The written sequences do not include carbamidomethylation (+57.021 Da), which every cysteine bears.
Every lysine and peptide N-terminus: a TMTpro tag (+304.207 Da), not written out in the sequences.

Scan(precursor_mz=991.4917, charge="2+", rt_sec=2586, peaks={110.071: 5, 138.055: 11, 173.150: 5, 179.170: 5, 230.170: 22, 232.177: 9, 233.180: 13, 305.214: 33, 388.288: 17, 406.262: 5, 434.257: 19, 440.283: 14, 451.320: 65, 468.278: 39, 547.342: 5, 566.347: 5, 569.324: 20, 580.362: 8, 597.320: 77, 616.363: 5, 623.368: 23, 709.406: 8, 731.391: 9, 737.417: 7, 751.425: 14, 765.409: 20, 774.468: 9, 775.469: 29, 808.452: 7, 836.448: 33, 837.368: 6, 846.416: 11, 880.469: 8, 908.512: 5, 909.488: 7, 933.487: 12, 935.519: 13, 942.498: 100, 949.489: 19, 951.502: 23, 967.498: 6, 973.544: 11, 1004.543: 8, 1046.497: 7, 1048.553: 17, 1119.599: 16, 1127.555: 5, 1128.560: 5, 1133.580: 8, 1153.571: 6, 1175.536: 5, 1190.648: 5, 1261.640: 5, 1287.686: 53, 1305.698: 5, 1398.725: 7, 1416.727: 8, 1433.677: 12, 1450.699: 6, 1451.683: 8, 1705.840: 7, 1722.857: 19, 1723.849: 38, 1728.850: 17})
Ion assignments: y1+ +K = 451.320; y2+ +D = 566.347; y3+ +G = 623.368; y4+ +Q = 751.425; y5+ +E = 880.469; b1+ +Y = 468.278; b2+ +E = 597.320; b4+ +PA = 765.409; b5+ +A = 836.448; b6+ +V = 935.519; y6-H3PO4+ = 949.489; y7-H3PO4+ = 1048.553; y8-H3PO4+ = 1119.599; y10-H3PO4+ = 1287.686; y11-H3PO4+ = 1416.727; b7-H3PO4+ = 1004.543; b8-H3PO4+ = 1133.580; b9-H3PO4+ = 1261.640; b11-H3PO4+ = 1433.677; a1+ = 440.283; a2+ = 569.324; a4+ = 737.417; a5+ = 808.452; parent-H3PO4++ = 942.498; tag ion = 305.214
Candidates, best first:
  YEPAAVS(+79.97)EQGDK [firm, 99%]
Mass error: -0.1 ppm
From protein: Sodium/potassium-transporting ATPase subunit alpha-1 (ATP1A1, P05023)
Position in protein: 10-21
Protein's organism: Homo sapiens
Measured neutral mass: 1980.969 Da
Residues whose order the peaks leave open: P3-A4

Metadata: Sample species: Homo sapiens. The protease here was trypsin. These are HCD spectra acquired on Orbitrap Exploris 480.